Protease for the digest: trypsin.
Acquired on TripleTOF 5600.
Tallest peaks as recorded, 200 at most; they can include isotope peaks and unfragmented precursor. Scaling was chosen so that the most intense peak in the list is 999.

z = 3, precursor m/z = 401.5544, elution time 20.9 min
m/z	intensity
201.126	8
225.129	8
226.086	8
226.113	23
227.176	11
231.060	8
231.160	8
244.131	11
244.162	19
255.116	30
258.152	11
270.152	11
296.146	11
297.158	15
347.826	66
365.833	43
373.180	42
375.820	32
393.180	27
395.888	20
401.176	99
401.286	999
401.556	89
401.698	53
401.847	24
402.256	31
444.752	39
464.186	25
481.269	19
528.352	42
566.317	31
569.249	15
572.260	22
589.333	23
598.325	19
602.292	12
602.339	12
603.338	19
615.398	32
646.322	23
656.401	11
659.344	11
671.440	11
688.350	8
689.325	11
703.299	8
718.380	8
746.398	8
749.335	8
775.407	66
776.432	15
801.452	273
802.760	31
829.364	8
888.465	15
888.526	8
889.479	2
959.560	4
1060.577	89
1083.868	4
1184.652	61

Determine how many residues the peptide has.
12 residues in total.

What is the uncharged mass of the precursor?
The calculation (m/z − 1.00728) × 3 returns 1201.641 Da.

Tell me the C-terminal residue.
Residue: lysine (K).

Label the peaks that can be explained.
b3 = 244.13, y2 = 244.16, b4-18 = 297.16, precursor-17^3+ = 395.89, precursor^3+ = 401.56, y8^2+ = 444.75, y5 = 528.35, y11^2+ = 566.32, y7 = 775.41, y10 = 1060.58

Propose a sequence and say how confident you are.
AATAIC(+57.02)SGVKPK (firm, 98%)

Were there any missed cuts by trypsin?
There are none.